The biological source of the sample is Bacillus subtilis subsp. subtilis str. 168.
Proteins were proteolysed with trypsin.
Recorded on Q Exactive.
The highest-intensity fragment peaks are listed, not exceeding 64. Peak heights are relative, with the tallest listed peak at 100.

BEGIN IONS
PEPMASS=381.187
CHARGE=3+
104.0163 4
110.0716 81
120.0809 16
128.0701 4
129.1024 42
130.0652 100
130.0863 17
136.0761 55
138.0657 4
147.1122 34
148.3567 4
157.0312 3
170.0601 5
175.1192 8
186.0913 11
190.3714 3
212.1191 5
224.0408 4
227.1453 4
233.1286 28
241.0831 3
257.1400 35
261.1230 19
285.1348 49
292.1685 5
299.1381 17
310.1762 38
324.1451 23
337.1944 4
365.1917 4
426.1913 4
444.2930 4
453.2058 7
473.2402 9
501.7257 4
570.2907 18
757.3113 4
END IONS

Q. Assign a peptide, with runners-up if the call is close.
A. HFWTPYYK [secure, 99%]

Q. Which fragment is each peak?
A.
110.0716 imm. H
120.0809 imm. F
129.1024 y1-18
130.0863 y1-17
136.0761 imm. Y
147.1122 y1
233.1286 internal PY-28
257.1400 a2
261.1230 internal PY
285.1348 b2
310.1762 y2
453.2058 b3-18
473.2402 y3
570.2907 y4

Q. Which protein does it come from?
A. Carboxypeptidase 1 (ypwA, P50848), residues 310 to 317.

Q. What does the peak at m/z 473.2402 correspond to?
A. That's y3 at m/z 473.2402, in other words the last 3 residues (YYK), charge 1+.